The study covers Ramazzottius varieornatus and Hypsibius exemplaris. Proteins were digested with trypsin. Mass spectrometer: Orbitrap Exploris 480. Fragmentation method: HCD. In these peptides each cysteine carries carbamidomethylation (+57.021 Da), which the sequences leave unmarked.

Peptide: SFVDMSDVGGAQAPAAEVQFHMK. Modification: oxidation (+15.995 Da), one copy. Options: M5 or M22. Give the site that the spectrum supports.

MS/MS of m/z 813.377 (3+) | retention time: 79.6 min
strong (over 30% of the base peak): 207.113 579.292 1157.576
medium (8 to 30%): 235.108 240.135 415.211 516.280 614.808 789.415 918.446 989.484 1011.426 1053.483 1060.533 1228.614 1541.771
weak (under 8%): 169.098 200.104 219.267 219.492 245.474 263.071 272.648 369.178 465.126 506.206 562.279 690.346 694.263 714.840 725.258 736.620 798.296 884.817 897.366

Checked against y10²⁺ at 579.292, y8 at 989.484 and y10 at 1157.576: M5 fits, no fit for M22. The site is M5: SFVDM[+15.9949]SDVGGAQAPAAEVQFHMK.

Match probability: 99%
Fragment assignments: int(AP) = 169.098, int(AQ) = 200.104, a2 = 207.113, b2 = 235.108, int(APA) = 240.135, int(DM[+15.9949]) = 263.071, int(PAAE) = 369.178, y3 = 415.211, int(DM[+15.9949]SD) = 465.126, y4 = 562.279, y10²⁺ = 579.292, y11²⁺ = 614.808, y5 = 690.346, y6 = 789.415, b7 = 798.296, b8 = 897.366, y7 = 918.446, y8 = 989.484, b10 = 1011.426, y9 = 1060.533, y10 = 1157.576, y11 = 1228.614, y15 = 1541.771